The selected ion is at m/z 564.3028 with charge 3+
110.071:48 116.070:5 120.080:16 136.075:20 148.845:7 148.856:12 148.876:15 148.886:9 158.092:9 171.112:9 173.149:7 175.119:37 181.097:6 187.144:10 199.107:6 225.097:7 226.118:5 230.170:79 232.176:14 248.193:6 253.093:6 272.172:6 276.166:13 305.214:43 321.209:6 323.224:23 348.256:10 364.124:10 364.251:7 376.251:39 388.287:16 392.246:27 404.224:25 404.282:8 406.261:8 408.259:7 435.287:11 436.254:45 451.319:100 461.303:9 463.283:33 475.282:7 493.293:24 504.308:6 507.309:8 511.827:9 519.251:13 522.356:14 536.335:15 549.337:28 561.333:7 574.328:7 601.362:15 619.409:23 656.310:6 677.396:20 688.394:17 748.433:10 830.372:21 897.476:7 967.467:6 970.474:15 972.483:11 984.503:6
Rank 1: [TMTpro]-MIQALSSHDAGTR 0.99
Modifications: a TMTpro tag on the N-terminus | Chemical formula: C64[13C]7H120N20[15N]2O23S | Theoretical neutral mass: 1689.8793 Da | Precursor mass error: +4.3 ppm | Bonds covered: 10 of 12 | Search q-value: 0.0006 | Organism: Mus musculus
Peaks accounted for:
imm(H): 110.071
y1-NH3: 158.092
y1: 175.119
y2: 276.166
whole tag: 305.214
y4: 404.224
a1: 408.259
b1: 436.254
y5: 519.251
b2: 549.337
y6: 656.310
b3: 677.396
b4: 748.433
y8: 830.372

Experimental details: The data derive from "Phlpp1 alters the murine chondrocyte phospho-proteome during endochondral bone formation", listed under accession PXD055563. organism=Mus musculus. Digestion of the proteins employed trypsin. The mass spectrometer used for acquisition was Orbitrap Fusion Lumos.